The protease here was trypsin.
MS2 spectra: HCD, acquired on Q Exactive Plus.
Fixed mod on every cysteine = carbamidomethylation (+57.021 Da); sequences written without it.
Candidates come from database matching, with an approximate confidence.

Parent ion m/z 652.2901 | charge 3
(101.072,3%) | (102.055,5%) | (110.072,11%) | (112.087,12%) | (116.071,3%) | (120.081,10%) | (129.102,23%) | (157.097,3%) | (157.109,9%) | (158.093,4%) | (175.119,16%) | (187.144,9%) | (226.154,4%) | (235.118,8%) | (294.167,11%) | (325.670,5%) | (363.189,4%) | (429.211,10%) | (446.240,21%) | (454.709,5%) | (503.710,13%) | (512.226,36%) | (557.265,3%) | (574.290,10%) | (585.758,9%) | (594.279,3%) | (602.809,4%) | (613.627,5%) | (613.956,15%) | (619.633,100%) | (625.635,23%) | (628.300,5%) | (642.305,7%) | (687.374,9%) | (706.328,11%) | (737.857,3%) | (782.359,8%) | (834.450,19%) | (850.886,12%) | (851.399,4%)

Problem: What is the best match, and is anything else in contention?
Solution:
1. RHS(+79.97)MREEDFIQPSSR (prob. 99%)

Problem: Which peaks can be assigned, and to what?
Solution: immonium Q (101.072), immonium E (102.055), immonium H (110.072), immonium R-NH3 (112.087), immonium F (120.081), y1-H2O (157.109), y1-NH3 (158.093), y1 (175.119), b2 (294.167), b5-H3PO4^2 (325.670), b3-H3PO4 (363.189), y4-NH3 (429.211), y4 (446.240), b7-H3PO4^2 (454.709), b8-H3PO4^2 (512.226), y5-NH3 (557.265), y5 (574.290), b9-H3PO4^2 (585.758), precursor-H3PO4^3 (619.633), b10-H3PO4^2 (642.305), y6 (687.374), b11-H3PO4^2 (706.328), y13-H3PO4^2 (782.359), y7 (834.450), y14-H3PO4^2 (850.886)

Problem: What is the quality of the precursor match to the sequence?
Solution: The deviation from the calculated m/z of 652.2912 is -1.6 ppm.

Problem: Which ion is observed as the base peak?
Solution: Identity of m/z 619.633: precursor-H3PO4^3 - the whole peptide after loss of phosphoric acid.

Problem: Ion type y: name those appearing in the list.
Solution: y1, y4, y5, y6 and y7.